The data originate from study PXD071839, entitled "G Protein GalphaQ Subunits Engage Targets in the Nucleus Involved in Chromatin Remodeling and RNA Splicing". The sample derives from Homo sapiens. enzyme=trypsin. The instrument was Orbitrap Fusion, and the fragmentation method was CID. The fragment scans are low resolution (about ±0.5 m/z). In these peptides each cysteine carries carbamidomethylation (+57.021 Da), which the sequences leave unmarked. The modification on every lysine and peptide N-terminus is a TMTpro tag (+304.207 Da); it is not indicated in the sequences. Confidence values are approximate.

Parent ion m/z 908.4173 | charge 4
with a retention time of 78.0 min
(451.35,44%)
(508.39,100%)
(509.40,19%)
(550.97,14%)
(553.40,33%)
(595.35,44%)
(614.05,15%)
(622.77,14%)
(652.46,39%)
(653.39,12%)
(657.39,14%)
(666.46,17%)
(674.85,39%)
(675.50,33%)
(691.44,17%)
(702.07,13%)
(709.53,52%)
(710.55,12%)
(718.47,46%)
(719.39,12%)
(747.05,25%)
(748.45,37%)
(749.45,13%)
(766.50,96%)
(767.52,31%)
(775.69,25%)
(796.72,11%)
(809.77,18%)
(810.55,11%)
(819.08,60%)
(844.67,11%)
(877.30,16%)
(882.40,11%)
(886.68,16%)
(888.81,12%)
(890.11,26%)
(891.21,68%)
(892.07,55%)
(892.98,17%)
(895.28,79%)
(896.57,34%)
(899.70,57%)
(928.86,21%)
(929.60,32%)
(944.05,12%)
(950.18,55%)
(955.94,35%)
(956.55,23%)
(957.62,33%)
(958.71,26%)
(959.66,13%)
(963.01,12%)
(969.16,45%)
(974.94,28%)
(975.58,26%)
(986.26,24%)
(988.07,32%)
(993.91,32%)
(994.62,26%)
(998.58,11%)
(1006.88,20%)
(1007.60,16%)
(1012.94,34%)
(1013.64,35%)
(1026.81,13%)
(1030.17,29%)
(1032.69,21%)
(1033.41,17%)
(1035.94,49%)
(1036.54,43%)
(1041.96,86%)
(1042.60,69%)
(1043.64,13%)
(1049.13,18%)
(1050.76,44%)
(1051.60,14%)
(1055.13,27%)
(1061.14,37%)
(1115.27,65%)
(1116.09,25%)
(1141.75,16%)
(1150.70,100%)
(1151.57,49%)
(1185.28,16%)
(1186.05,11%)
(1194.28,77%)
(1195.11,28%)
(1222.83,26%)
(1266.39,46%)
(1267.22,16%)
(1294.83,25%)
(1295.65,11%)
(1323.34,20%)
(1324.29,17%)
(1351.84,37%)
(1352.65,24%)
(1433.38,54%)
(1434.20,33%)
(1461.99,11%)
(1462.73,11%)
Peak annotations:
- y1, 451.35
- y2, 508.39
- y3, 595.35
- y4, 652.46
- y5, 709.53
- y6, 766.50
- y7, 929.60
- y10^2, 550.97
- y14^2, 702.07
- y34^3, 1042.60
- b10^2, 553.40
- b13^2, 674.85
- b14^2, 718.47
- b15^2, 747.05
- b17^2, 819.08
- b19^2, 928.86
- b20^2, 957.62
- b21^2, 986.26
- b22^2, 1050.76
- b23^2, 1115.27
- b24^2, 1150.70
- b25^2, 1194.28
- b26^2, 1222.83
- b27^2, 1266.39
- b28^2, 1294.83
- b29^2, 1323.34
- b30^2, 1351.84
- b31^2, 1433.38
- b32^2, 1461.99
- y5-18, 691.44
- b25-18^2, 1185.28
- y2 13C, 509.40
- y4 13C, 653.39
- y5 13C, 710.55
- y6 13C, 767.52
Best match: GGSHGGGSGFGGESGGSYGGGEEASGSGGGYGGGSGK
Certainty: 0.99
Formula: C136[13C]14H222N42[15N]4O59 | Monoisotopic mass: 3629.6136 Da | Precursor error: +7.3 ppm | Matched intensity: 45% | From protein: Keratin, type I cytoskeletal 9 (KRT9, P35527) | Species: Homo sapiens | Precursor neutral mass: 3629.640 Da | Order not fixed by the main ion series: G1-S3, H4-F10, G11-E13, G16-S17, Y18-G19